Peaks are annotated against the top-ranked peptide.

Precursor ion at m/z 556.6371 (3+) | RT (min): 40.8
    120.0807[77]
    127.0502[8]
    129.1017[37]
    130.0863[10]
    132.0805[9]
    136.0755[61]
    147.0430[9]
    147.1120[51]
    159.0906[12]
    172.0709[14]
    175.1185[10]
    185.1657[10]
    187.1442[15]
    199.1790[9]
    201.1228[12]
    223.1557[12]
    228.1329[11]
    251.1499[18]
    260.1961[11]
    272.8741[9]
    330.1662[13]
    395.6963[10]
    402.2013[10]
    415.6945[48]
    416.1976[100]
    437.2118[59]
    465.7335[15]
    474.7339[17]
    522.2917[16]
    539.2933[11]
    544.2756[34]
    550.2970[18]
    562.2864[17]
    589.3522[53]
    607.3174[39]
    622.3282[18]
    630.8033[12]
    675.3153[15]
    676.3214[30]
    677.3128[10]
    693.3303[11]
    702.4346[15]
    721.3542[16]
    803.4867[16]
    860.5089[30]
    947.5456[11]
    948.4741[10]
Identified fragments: 437.2118 b4, 589.3522 y5, 147.1120 y1, 607.3174 b6, 129.1017 y1-H2O, 860.5089 y8, 251.1499 b2, 550.2970 b5, 474.7339 b10-H2O++, 721.3542 b7, 522.2917 y10-H2O++, 803.4867 y7, 187.1442 y3++, 702.4346 y6, 330.1662 LTD internal, 223.1557 a2, 947.5456 y9, 260.1961 y2, 130.0863 y1-NH3, 395.6963 b8-H2O++
Sequence: HLADIGNSGTLTDLLK
Reliability: 0.99
Modified residues: none
Formula: C72H122N20O25
Calculated mass: 1666.8890 Da
Explained intensity: 44%
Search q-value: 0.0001
Protein match: Proteasome subunit alpha type (NEZAVI_LOCUS12332, A0A9P0HLQ6)
Taxon: Nezara viridula

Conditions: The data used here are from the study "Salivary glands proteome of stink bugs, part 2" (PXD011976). The sample derives from Nezara viridula. Conditions of this sample: material: salivary glands; sex and stage: mature female; extract: soluble protein extract, trypsin digest. Protease for the digest: trypsin. Data were collected on Q Exactive Plus.